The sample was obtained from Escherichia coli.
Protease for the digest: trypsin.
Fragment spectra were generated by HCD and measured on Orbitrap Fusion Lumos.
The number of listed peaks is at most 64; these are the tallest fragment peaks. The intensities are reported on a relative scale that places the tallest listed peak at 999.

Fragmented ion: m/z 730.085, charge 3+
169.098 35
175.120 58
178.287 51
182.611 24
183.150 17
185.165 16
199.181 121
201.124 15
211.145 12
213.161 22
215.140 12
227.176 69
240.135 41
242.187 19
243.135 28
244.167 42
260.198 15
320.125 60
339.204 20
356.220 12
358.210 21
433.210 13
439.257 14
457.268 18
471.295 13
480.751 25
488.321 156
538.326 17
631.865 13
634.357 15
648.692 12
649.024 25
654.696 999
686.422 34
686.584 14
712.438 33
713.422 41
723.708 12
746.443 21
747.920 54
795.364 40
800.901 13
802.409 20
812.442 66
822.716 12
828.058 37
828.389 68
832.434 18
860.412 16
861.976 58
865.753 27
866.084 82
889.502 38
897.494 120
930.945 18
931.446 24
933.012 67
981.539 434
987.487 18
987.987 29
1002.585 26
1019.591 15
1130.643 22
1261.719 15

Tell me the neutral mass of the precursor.
2187.233 Da; that is (m/z − 1.00728) times 3.

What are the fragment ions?
260.198: y2 +LK
244.167: y5++ +GAV
746.443: y8 +TAS
889.502: y9 +E(+14.02)
1002.585: y10 +I
1130.643: y11 +Q
634.357: y12++ +H
747.920: y15++ +GGL
812.442: y16++ +E
861.976: y17++ +V
897.494: y18++ +A
933.012: y19++ +A
981.539: y20++ +P
654.696: y20+++
227.176: b2 +LI
242.187: y2-H2O
199.181: a2
240.135: internal-PAA
339.204: internal-PAAV

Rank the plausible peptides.
LIPAAVEGGLHQIE(+14.02)TASGAVLK (confidence 90%)